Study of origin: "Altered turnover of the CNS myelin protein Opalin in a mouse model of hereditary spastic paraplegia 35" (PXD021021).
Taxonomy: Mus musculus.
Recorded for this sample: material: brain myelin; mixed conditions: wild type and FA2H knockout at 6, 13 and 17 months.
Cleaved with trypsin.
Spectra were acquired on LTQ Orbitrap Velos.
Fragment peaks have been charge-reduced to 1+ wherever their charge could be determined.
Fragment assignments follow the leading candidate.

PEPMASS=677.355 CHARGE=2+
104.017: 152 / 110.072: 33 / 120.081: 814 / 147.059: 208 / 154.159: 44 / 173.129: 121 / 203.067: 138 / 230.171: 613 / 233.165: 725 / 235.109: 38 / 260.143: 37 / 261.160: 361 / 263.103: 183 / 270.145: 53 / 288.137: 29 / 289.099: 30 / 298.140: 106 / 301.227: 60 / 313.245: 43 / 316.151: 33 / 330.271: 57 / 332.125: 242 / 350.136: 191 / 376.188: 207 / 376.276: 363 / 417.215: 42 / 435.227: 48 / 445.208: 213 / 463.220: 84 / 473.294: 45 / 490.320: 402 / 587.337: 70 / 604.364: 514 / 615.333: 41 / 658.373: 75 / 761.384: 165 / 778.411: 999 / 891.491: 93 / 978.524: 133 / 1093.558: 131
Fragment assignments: 376.276 is y1 +K(tmt), 490.320 is y2 +N, 604.364 is y3 +N, 778.411 is y4 +C(pam), 891.491 is y5 +I, 978.524 is y6 +S, 1093.558 is y7 +D, 261.160 is b2 +LF, 376.188 is b3 +D, 463.220 is b4 +S, 473.294 is y2-17, 587.337 is y3-17, 761.384 is y4-17, 445.208 is b4-18, 233.165 is a2, 435.227 is a4, 203.067 is int(DS), 235.109 is int(FD-28), 260.143 is int(IC(pam)-28), 263.103 is int(FD), 288.137 is int(IC(pam)), 289.099 is int(C(pam)N), 298.140 is int(DSI-18), 316.151 is int(DSI), 332.125 is int(FDS-18), 350.136 is int(FDS), 120.081 is imm(F), 230.171 is whole tag
Best match: LFDSIC(pam)NNK(tmt)
Confidence in the match: 99%
PTMs: propionamide on C6 and a TMT 6/10/11-plex tag on K9 | Intensity explained: 88% | Cleavages seen: 7 of 8 | Precursor neutral mass: 1352.695 Da | Residues whose order the peaks leave open: L1-F2